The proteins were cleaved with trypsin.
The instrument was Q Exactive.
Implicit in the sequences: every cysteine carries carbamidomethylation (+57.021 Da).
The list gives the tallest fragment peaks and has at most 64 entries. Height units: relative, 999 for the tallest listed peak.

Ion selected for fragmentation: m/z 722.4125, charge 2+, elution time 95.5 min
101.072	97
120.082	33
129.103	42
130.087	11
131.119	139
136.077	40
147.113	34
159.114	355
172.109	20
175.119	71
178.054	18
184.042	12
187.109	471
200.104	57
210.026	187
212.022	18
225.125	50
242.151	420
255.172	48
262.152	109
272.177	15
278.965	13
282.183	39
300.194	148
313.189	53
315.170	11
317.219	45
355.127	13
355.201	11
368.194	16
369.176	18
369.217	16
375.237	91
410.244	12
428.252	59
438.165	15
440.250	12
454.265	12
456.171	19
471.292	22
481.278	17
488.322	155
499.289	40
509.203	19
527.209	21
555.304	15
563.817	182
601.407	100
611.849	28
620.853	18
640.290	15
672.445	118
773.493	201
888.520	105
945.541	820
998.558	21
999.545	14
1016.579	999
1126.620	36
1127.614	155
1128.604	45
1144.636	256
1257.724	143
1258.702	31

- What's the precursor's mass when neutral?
  A neutral mass of 1442.810 Da follows from (m/z − 1.00728) × 2.

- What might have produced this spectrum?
  SVLQAGDTAILLSR [99%]

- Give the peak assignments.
  1016.579 = y10 | 945.541 = y9 | 187.109 = b2 | 242.151 = int LQ | 159.114 = a2 | 1144.636 = y11 | 773.493 = y7 | 563.817 = y11-H2O++ | 488.322 = y4 | 1127.614 = y11-NH3 | 300.194 = b3 | 1257.724 = y12 | 672.445 = y6 | 262.152 = y2 | 888.520 = y8 | 601.407 = y5 | 101.072 = imm. Q | 375.237 = y3 | 175.119 = y1 | 428.252 = b4 | 200.104 = int QA | 313.189 = int LQA | 499.289 = b5 | 282.183 = b3-H2O | 1126.620 = y11-H2O | 471.292 = y4-NH3 | 172.109 = int QA-CO | 620.853 = y12-NH3++ | 481.278 = b5-H2O | 999.545 = y10-NH3 | 410.244 = b4-H2O

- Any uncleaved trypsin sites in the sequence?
  The peptide contains none.